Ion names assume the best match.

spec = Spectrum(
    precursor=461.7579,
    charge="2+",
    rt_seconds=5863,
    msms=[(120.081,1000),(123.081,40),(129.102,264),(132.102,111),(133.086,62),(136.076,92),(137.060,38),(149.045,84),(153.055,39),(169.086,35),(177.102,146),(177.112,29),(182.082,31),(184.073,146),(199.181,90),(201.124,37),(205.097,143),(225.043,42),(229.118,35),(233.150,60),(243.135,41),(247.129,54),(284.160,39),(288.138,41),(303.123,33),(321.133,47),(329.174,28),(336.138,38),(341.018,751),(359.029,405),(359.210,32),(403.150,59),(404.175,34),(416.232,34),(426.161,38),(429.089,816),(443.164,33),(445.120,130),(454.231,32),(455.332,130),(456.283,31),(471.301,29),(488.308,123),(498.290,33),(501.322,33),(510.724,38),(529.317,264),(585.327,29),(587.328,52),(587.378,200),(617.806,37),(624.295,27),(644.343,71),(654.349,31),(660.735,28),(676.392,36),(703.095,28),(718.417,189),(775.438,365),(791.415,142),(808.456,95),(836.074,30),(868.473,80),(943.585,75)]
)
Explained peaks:
120.08,Imm-F
132.10,y1
177.10,a2
205.10,b2
229.12,y2-H2O
247.13,y2
288.14,internal-GMV
336.14,b3
359.21,internal-MVK
416.23,internal-GMVK
456.28,internal-VKID
488.31,y4
587.38,y5
676.39,b6
718.42,y6
775.44,y7
791.42,b7
Match: FGMVKIDL, 99%
Chemical formula: C43H71N9O11S | Theoretical neutral mass: 921.4994 Da | Precursor mass error: +2.0 ppm | Matched intensity: 37% | Bonds covered: 6 of 7 | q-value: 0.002 | Protein: Non-selective voltage-gated ion channel VDAC3 (VDAC3, Q9Y277) | Position in protein: 24-31 | Organism: Homo sapiens | Precursor neutral mass: 921.501 Da | Order taken from the database: K5-I6

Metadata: Species of origin: Homo sapiens. Sample details: material: primary tumor tissue (colon); clinical group: colorectal adenocarcinoma; extract: HLA class I peptides (W6/32 immunoprecipitation). A protease was not used on the sample before the peptides were measured. The measurements were made on Orbitrap Ascend.